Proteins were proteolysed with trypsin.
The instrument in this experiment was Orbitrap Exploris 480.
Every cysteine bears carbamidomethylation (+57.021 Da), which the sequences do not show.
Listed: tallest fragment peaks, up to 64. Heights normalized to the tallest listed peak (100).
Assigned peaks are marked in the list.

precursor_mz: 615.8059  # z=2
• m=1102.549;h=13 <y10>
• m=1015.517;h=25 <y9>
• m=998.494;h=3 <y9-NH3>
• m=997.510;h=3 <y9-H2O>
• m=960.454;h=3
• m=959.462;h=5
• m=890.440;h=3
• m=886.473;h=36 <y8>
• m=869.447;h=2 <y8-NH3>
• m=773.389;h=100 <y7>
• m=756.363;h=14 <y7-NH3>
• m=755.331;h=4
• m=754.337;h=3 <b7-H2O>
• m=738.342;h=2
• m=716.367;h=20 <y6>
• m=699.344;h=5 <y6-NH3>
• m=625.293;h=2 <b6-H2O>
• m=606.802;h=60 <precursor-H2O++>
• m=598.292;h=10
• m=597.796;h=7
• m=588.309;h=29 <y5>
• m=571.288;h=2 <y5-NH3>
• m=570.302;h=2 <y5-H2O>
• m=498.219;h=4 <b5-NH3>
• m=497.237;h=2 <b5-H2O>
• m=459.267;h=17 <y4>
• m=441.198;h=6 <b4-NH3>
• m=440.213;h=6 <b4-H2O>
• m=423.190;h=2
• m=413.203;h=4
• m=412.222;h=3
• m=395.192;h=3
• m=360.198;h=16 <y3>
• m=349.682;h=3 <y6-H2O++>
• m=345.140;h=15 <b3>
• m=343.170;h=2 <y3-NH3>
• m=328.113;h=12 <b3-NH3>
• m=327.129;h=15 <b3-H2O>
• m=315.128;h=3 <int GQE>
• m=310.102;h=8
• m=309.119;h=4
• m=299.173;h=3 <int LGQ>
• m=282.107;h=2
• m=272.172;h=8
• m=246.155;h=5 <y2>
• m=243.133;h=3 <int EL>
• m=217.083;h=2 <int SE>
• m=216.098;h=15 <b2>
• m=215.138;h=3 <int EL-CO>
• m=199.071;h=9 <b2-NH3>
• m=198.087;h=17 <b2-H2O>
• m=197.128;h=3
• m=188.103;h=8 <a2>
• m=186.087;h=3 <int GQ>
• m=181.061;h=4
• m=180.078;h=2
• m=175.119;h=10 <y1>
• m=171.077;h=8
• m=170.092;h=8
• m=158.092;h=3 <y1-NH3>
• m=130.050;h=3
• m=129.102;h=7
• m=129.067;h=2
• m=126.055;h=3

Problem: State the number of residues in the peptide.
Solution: Peptide length = 11 residues.

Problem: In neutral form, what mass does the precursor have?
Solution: A neutral mass of 1229.597 Da follows from (m/z − 1.00728) × 2.

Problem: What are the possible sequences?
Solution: QSELGQEVNAR - 99%

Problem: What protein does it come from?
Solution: Apolipoprotein A-IV (A0A8C4E2Y0), residues 58 to 68 (other genes whose proteins hold it: 1).

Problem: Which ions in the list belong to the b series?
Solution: b2 and b3.

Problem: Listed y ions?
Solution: y1, y2, y3, y4, y5, y6, y7, y8, y9 and y10.

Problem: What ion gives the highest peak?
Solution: m/z 773.389 is identified as y7, representing the last 7 residues (GQEVNAR), charge 1+.